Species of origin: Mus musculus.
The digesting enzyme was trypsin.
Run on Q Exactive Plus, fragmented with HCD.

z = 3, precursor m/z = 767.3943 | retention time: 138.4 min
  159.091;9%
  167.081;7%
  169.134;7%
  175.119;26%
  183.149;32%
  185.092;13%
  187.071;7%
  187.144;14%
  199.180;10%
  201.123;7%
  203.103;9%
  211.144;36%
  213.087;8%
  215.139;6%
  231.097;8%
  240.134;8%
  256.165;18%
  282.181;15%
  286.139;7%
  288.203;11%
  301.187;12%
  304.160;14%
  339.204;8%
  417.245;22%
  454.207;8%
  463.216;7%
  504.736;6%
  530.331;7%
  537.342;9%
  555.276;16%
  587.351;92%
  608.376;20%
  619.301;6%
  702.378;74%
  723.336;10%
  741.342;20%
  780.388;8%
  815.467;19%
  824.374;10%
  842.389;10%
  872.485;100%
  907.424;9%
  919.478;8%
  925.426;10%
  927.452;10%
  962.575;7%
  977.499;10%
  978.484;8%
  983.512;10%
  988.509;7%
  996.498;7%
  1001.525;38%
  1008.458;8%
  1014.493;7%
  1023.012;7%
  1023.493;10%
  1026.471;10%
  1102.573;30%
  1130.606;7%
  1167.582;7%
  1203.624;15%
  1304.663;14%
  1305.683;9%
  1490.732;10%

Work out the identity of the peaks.
175.119 [y1 +R], 304.160 [y2 +E], 417.245 [y3 +L], 530.331 [y4 +L], 587.351 [y5 +G], 702.378 [y6 +D], 815.467 [y7 +L], 872.485 [y8 +G], 1001.525 [y9 +Q[+0.9840]], 1102.573 [y10 +T], 1203.624 [y11 +T], 1304.663 [y12 +T], 1490.732 [y14 +GE], 1023.012 [y20++], 256.165 [b3 +GVV], 537.342 [b6 +PLA], 996.498 [b11], 983.512 [y9-H2O], 1014.493 [y20-NH3++], 978.484 [b11-H2O], 183.149 [PL-CO internal], 185.092 [TT-H2O internal], 187.071 [GE internal], 203.103 [TT internal], 211.144 [PL internal], 213.087 [ET-H2O internal], 231.097 [ET internal], 282.181 [PLA internal], 286.139 [GLD internal], 339.204 [PLAG internal], 555.276 [PLAGTD internal]

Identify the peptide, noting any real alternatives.
GVVPLAGTDGETTTQ[+0.9840]GLDGLLER
ID confidence: high

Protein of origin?
Fructose-bisphosphate aldolase C (Aldoc, P05063), residues 112 to 134.

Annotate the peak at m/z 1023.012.
You are looking at y20++ at m/z 1023.012, which corresponds to the last 20 residues (PLAGTDGETTTQGLDGLLER), charge 2+.

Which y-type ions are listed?
y1, y2, y3, y4, y5, y6, y7, y8, y9, y10, y11, y12, y14 and y20.